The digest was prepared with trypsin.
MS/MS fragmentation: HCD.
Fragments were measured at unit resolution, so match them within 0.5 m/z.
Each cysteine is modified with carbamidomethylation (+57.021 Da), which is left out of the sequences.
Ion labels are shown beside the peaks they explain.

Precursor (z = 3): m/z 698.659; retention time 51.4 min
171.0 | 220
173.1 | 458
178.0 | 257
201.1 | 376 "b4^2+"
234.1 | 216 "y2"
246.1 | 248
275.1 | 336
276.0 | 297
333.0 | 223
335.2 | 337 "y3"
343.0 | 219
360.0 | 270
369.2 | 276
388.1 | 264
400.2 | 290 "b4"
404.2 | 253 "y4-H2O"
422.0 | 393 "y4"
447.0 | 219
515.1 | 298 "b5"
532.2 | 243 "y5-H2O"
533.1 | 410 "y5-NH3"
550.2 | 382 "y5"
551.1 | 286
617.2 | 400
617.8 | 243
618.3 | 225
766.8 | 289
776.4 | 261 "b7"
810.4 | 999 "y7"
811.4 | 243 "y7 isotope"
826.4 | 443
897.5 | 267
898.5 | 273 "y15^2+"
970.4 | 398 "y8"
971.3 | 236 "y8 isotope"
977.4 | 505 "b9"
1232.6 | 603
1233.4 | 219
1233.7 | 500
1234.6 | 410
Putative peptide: KAVTDCTSNFCLFQSTSK
Confidence: very high
Modifications: only the fixed ones
Molecular formula: C88H140N24O31S2
Matched intensity: 46%
Precursor neutral mass: 2092.955 Da
Stretches of unproven order: K1-V3, C6-T7, S8-N9, L12-F13, S17-K18